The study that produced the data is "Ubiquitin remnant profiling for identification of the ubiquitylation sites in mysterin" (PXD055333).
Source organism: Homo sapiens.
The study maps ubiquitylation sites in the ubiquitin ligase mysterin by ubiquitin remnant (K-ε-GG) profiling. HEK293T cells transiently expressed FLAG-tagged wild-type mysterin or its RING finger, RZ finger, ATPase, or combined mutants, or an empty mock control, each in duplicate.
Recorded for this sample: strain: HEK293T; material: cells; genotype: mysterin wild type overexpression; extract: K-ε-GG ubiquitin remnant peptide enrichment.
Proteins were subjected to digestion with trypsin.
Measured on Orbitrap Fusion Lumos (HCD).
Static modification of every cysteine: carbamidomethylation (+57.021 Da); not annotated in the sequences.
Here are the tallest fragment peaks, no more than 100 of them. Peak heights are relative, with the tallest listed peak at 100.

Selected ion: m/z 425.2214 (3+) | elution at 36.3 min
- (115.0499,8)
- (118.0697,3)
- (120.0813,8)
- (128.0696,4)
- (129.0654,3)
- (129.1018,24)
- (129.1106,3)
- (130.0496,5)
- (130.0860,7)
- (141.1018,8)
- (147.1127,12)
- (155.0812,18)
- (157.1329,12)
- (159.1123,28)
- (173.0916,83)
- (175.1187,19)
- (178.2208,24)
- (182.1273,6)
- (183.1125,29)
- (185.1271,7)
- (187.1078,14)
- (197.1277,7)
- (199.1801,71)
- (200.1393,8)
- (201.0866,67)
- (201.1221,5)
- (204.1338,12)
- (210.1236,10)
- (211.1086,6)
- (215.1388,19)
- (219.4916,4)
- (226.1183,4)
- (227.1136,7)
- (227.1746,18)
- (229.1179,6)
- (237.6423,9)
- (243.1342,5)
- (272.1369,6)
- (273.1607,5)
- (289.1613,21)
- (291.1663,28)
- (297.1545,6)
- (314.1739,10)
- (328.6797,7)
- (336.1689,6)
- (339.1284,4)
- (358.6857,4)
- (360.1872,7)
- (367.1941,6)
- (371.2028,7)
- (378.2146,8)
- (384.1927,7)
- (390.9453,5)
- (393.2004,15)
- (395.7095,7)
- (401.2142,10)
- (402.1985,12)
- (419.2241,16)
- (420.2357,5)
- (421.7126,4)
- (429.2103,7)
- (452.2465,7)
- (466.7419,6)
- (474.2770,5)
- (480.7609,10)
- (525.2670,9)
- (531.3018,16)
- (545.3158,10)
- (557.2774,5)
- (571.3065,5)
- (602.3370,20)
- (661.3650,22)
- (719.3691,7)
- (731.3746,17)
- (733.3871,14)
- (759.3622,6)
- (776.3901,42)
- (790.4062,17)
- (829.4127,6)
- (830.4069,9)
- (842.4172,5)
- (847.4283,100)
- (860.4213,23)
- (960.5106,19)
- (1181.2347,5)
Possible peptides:
#1 QVSVEEAK(gg)NR, probability 0.99
PTMs: a diglycine remnant of ubiquitin on K8; Elemental formula: C51H88N18O20; Calculated monoisotopic mass: 1272.6422 Da; Mass error: +0.1 ppm; Matched intensity: 15%; Bond coverage: 6 of 9; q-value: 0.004; Precursor neutral mass: 1272.642 Da
Peak assignments: [(175.1187, "y1"), (200.1393, "a2"), (210.1236, "b2-H2O"), (211.1086, "b2-NH3"), (272.1369, "y2-NH3"), (289.1613, "y2"), (297.1545, "b3-H2O"), (421.7126, "y6-H2O++"), (525.2670, "b5-H2O"), (531.3018, "y3"), (602.3370, "y4"), (731.3746, "y5"), (842.4172, "y6-H2O"), (860.4213, "y6")]